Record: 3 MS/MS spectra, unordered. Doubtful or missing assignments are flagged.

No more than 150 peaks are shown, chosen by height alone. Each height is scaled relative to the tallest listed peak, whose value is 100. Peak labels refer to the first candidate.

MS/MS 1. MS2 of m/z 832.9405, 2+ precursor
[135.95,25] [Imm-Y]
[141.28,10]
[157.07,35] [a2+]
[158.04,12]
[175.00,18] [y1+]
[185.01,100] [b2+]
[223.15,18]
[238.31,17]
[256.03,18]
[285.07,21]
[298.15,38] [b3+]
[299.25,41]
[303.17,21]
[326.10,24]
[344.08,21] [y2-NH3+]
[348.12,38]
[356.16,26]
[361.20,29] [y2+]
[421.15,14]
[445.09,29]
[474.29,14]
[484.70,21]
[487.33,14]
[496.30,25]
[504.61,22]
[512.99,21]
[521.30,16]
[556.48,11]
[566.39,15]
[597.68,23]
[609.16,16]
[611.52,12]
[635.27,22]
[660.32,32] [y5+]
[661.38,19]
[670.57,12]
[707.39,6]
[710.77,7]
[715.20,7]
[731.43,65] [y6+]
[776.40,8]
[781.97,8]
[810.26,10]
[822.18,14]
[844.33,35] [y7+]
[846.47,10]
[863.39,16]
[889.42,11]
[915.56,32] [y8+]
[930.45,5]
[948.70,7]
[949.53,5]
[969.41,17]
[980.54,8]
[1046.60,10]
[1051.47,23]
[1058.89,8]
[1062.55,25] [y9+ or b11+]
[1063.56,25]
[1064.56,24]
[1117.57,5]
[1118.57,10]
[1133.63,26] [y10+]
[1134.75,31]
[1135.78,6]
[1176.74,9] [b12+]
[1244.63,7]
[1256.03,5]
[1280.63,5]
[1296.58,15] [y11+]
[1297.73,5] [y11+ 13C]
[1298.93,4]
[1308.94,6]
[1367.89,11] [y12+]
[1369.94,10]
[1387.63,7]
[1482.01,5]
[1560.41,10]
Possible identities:
- ALLAYAFALAGNQE(cam)R: 90%
Neutral mass: 1663.866 Da

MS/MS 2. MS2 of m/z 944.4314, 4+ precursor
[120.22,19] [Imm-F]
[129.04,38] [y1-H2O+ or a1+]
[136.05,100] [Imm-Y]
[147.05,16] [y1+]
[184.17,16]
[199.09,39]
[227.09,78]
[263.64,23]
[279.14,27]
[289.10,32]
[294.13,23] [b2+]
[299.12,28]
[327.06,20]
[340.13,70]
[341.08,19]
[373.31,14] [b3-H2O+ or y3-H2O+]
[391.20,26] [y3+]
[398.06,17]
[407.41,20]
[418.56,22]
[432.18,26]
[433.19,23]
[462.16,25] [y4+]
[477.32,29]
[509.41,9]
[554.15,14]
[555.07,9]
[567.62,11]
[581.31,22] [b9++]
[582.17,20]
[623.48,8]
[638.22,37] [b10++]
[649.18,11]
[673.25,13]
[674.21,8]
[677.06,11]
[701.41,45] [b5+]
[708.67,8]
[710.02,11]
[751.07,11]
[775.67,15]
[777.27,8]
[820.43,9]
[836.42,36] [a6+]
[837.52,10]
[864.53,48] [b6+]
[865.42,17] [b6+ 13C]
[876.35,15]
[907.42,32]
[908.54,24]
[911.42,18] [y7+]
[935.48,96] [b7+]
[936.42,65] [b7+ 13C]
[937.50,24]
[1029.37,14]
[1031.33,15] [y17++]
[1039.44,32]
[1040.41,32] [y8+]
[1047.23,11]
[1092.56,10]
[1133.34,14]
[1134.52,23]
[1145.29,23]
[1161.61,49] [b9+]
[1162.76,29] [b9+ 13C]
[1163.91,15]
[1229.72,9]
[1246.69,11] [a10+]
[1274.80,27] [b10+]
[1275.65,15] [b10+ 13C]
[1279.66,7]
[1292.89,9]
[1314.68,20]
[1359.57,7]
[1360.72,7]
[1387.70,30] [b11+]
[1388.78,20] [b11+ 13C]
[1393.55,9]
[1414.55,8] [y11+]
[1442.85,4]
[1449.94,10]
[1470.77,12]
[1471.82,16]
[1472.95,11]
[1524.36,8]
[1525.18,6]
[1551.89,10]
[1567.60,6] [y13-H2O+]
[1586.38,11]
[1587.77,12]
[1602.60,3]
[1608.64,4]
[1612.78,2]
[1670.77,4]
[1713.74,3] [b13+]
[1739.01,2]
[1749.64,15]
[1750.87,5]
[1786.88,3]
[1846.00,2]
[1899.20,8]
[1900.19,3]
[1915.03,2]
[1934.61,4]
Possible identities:
- RHPYFYAPELLYYANKYNGVFQEC(cam)C(cam)Q(deam)AEDK: 85%
- RHPYFYAPELLYYANKYN(deam)GVFQEC(cam)C(cam)QAEDK: 10%
The fragments leave the site open.
Neutral mass: 3773.696 Da

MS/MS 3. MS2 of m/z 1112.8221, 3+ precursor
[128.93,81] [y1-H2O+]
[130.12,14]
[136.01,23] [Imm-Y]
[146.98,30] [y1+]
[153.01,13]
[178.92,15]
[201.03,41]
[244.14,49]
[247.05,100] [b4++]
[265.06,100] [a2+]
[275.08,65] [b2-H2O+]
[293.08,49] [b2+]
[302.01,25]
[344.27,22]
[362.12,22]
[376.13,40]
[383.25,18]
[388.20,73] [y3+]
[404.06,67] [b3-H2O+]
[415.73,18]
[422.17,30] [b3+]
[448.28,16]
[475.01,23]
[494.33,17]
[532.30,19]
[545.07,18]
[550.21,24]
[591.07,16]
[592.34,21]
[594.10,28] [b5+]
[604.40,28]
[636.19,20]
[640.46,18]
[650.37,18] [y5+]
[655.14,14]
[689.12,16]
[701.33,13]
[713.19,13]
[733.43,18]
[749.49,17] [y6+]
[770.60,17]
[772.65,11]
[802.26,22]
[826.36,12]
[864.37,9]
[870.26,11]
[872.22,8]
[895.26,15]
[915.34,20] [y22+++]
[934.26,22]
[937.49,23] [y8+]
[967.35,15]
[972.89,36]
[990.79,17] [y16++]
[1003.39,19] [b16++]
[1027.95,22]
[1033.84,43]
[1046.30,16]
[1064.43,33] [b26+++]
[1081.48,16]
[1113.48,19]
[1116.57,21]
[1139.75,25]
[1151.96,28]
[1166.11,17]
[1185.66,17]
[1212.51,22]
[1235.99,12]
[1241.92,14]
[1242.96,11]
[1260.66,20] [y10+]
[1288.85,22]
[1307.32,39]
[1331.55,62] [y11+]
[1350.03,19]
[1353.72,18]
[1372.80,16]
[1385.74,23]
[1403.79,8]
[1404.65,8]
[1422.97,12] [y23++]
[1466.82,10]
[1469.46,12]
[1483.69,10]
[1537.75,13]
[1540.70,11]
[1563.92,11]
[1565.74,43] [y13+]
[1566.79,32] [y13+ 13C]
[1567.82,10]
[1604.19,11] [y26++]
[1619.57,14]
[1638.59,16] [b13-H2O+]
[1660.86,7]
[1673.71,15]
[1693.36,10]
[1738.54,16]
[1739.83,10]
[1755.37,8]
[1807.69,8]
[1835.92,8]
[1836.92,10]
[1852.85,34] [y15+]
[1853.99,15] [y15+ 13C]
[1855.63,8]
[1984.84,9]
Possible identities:
- EYEATLEEC(cam)C(cam)AKD(cam)DPHAC(cam)YSTVFDKLK: 20%
- EYEATLEEC(cam)C(cam)AK(cam)DDPHAC(cam)YSTVFDKLK: 20%
- EYEATLEEC(cam)C(cam)AKDD(cam)PHAC(cam)YSTVFDKLK: 20%
- EYEATLEEC(cam)C(cam)AKDDPH(cam)AC(cam)YSTVFDKLK: 15%
The fragments leave the site open.
Neutral mass: 3335.444 Da

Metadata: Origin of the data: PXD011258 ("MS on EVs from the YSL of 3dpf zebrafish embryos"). The sample is from Danio rerio. Embryos dissociated with collagenase I; exosomes isolated from supernatant by ultracentrifugation; GFP-trap enrichment; nanoLC C18 100 min gradient on Orbitrap Fusion, HCD with ion trap MS2. The protein sample was treated with trypsin for digestion. Peptides were fragmented with HCD and the spectra were recorded on LTQ Orbitrap. Fragment masses are of low resolution, good to about 0.5 m/z.